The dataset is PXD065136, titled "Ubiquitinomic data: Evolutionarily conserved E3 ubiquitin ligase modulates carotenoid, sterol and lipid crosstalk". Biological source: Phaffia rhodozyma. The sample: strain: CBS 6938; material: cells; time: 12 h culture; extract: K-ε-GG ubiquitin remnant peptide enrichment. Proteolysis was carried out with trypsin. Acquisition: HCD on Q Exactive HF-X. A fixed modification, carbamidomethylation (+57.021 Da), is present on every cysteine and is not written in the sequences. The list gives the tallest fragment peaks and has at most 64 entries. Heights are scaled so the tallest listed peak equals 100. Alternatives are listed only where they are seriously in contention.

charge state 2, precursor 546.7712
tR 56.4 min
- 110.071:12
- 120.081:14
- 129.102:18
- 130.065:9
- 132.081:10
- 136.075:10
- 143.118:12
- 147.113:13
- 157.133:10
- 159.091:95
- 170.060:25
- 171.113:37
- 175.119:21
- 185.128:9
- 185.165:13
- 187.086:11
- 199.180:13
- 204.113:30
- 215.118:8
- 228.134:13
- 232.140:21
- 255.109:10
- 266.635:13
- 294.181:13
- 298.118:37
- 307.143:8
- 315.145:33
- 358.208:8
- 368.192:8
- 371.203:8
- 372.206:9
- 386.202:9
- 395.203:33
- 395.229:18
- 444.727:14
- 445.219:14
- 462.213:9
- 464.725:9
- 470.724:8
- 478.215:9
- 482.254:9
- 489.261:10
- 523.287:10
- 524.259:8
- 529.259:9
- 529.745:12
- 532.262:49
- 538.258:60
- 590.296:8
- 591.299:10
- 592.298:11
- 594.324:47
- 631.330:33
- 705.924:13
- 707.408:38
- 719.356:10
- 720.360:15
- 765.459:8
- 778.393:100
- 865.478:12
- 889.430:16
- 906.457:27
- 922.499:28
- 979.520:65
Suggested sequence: WQFVHGYR
Conf.: 0.99
Molecular formula: C53H69N15O11; Bonds covered: 6 of 7; Protein's organism: Phaffia rhodozyma; Termini: one end was not made by the enzyme; Order taken from the database: G6-Y7
Assigned peaks:
* 110.07 = imm H
* 120.08 = imm F
* 136.08 = imm Y
* 159.09 = imm W
* 175.12 = y1
* 266.64 = y4^2
* 298.12 = b2-17
* 315.15 = b2
* 395.20 = y3
* 445.22 = y7-17^2
* 462.21 = b3
* 532.26 = y4
* 538.26 = p-17^2
* 631.33 = y5
* 778.39 = y6
* 889.43 = y7-17
* 906.46 = y7